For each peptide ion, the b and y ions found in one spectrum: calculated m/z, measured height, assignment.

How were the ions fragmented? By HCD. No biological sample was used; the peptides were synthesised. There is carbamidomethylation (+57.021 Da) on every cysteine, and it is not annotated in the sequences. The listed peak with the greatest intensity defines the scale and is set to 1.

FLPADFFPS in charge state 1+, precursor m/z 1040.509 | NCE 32
[203.103,1.00] (y2)
[691.345,0.45] (b6)
[350.171,0.38] (y3)
[261.160,0.27] (b2)
[780.356,0.25] (y7)
[544.277,0.21] (b5)
[838.413,0.14] (b7)
[358.213,0.11] (b3)

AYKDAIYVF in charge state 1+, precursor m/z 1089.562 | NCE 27
[924.483,1.00] (b8)
[662.351,0.96] (b6)
[825.414,0.68] (b7)
[549.267,0.63] (b5)
[478.230,0.40] (b4)
[855.461,0.09] (y7)
[363.203,0.06] (b3)
[235.108,0.03] (b2)

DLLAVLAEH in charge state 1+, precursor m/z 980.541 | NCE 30
[413.239,1.00] (b4)
[356.156,0.69] (y3)
[512.308,0.69] (b5)
[342.202,0.61] (b3)
[469.241,0.52] (y4)
[156.077,0.50] (y1)
[625.392,0.24] (b6)
[229.118,0.20] (b2)
[696.429,0.17] (b7)
[568.309,0.16] (y5)
[285.119,0.14] (y2)

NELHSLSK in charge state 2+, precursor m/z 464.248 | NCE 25
[684.404,1.00] (y6)
[571.320,0.64] (y5)
[244.093,0.62] (b2)
[434.261,0.32] (y4)
[407.227,0.20] (y7++)
[357.177,0.19] (b3)
[234.145,0.17] (y2)
[342.706,0.17] (y6++)
[147.113,0.15] (y1)
[781.384,0.13] (b7)
[494.236,0.11] (b4)
[813.446,0.08] (y7)
[694.352,0.07] (b6)
[581.268,0.06] (b5)
[347.229,0.05] (y3)
[286.164,0.04] (y5++)

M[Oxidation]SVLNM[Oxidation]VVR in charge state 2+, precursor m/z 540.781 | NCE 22
[747.418,1.00] (y6)
[334.143,0.65] (b3)
[846.487,0.55] (y7)
[634.334,0.54] (y5)
[235.075,0.45] (b2)
[175.119,0.24] (y1)
[447.227,0.13] (b4)
[274.187,0.12] (y2)
[520.291,0.12] (y4)
[933.519,0.12] (y8)
[373.256,0.09] (y3)
[906.442,0.08] (b8)
[423.747,0.06] (y7++)
[374.213,0.05] (y6++)
[807.374,0.04] (b7)
[561.270,0.03] (b5)
[708.305,0.03] (b6)
[317.671,0.01] (y5++)
[467.263,0.01] (y8++)

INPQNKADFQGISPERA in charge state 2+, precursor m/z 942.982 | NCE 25
[829.418,1.00] (y15++)
[886.440,0.11] (y16++)
[1190.580,0.10] (y11)
[559.283,0.09] (y5)
[1004.516,0.07] (y9)
[1119.543,0.06] (y10)
[472.251,0.05] (y4)
[729.389,0.04] (y7)
[881.448,0.04] (b8)
[1318.675,0.04] (y12)
[228.134,0.03] (b2)
[857.448,0.03] (y8)
[1432.718,0.03] (y13)
[567.289,0.02] (b5)
[716.863,0.02] (y13++)
[766.421,0.02] (b7)
[820.407,0.02] (b15++)
[898.458,0.02] (b16++)
[1326.680,0.02] (b12)
[1657.829,0.02] (y15)
[246.156,0.01] (y2)
[560.275,0.01] (y10++)
[672.367,0.01] (y6)
[695.383,0.01] (b6)

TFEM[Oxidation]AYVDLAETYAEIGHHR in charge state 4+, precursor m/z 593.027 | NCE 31
[642.310,1.00] (y11++)
[506.258,0.76] (y4)
[606.791,0.67] (y10++)
[542.270,0.63] (y9++)
[819.422,0.62] (y7)
[756.365,0.60] (y13++)
[596.238,0.56] (b5)
[619.342,0.49] (y5)
[748.385,0.47] (y6)
[759.302,0.45] (b6)
[175.119,0.38] (y1)
[491.746,0.38] (y8++)
[973.397,0.38] (b8)
[312.178,0.29] (y2)
[982.485,0.26] (y8)
[410.215,0.24] (y7++)
[698.852,0.22] (y12++)
[378.166,0.21] (b3)
[525.201,0.21] (b4)
[1083.533,0.20] (y9)
[249.123,0.17] (b2)
[805.900,0.16] (y14++)
[449.237,0.14] (y3)
[858.370,0.12] (b7)
[310.175,0.09] (y5++)
[374.696,0.08] (y6++)
[225.122,0.06] (y3++)
[1212.576,0.05] (y10)
[1283.613,0.04] (y11)